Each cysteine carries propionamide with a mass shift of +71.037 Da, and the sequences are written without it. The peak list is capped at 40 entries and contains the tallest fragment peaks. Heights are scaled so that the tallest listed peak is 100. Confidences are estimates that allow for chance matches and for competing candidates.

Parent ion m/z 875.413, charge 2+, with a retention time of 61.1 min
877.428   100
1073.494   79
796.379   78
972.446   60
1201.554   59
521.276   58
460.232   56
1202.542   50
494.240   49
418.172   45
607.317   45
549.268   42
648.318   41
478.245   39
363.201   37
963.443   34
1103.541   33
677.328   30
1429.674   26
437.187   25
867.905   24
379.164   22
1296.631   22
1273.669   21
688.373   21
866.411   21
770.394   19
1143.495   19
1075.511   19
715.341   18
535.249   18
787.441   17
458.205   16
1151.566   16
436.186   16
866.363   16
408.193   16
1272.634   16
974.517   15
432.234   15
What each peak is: 363.20: y_3; 379.16: b_4; 408.19: internal YLM; 418.17: b_5-H2O; 436.19: b_5; 494.24: y_4; 521.28: a_6; 549.27: b_6; 607.32: y_5; 677.33: b_7; 770.39: y_6; 796.38: y_14^2+; 866.41: p-H2O^2+; 972.45: y_8; 1073.49: y_9; 1143.50: b_11; 1201.55: y_10; 1296.63: y_11-H2O
Interpretation: SAYGGLQTS(fo)SYLMSTR, probability 45%; else SAYGGLQTSS(fo)YLMSTR, probability 45%
Species: Homo sapiens

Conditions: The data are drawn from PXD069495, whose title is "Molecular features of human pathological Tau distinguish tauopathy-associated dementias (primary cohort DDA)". This sample is of Homo sapiens origin. Experimental condition: material: cerebral cortex; clinical group: chronic traumatic encephalopathy; extract: sarkosyl-insoluble fraction. The digest was prepared with trypsin. Measurements were performed with timsTOF Pro as the instrument.